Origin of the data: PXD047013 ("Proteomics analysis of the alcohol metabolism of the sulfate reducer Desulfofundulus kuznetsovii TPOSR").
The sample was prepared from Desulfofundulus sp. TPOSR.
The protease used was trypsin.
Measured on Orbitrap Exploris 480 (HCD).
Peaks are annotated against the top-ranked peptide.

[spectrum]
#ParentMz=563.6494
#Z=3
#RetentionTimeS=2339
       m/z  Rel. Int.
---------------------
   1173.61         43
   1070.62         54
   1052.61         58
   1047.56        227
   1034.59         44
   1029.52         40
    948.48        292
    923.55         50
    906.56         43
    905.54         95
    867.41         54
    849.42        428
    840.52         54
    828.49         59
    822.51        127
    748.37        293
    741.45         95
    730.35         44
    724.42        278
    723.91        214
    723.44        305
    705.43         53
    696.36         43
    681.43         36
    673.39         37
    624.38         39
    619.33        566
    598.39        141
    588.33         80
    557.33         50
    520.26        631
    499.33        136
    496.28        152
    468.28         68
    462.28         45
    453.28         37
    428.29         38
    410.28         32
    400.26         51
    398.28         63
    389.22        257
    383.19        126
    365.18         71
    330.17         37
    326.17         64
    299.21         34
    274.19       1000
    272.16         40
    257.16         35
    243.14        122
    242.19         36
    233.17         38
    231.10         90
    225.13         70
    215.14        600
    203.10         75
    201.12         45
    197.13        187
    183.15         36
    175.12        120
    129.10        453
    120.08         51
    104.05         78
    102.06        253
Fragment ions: [(175.12, "y1+ +R"), (274.19, "y2+ +V"), (389.22, "y3+ +D"), (520.26, "y4+ +M"), (619.33, "y5+ +V"), (748.37, "y6+ +E"), (849.42, "y7+ +T"), (948.48, "y8+ +V"), (1047.56, "y9+ +V"), (588.33, "y10++ +K"), (673.39, "y12++ +GL"), (723.91, "y13++ +T"), (243.14, "b2+ +EL"), (741.45, "b7+"), (840.52, "b8+ +V"), (1070.62, "b10+ +TE"), (257.16, "y2-NH3+"), (730.35, "y6-H2O+"), (225.13, "b2-H2O+"), (326.17, "b3-H2O+"), (383.19, "b4-H2O+"), (496.28, "b5-H2O+"), (624.38, "b6-H2O+"), (723.44, "b7-H2O+"), (822.51, "b8-H2O+"), (923.55, "b9-H2O+"), (462.28, "b9-H2O++"), (1052.61, "b10-H2O+"), (102.06, "a1+"), (215.14, "a2+"), (201.12, "internal VT"), (203.10, "internal TE-CO"), (231.10, "internal TE"), (242.19, "internal LK"), (272.16, "internal LTG"), (299.21, "internal GLK"), (330.17, "internal VTE"), (398.28, "internal GLKV"), (400.26, "internal TGLK"), (428.29, "internal KVVT"), (104.05, "immonium M")]
Potential peptides:
1) ELTGLKVVTEVMDVR, 0.99
Modified residues: none; Calculated mass: 1687.9179 Da; Mass error: +5.0 ppm; Backbone bonds with an ion: 12 of 14; Stretches of unproven order: E1-L2, G4-L5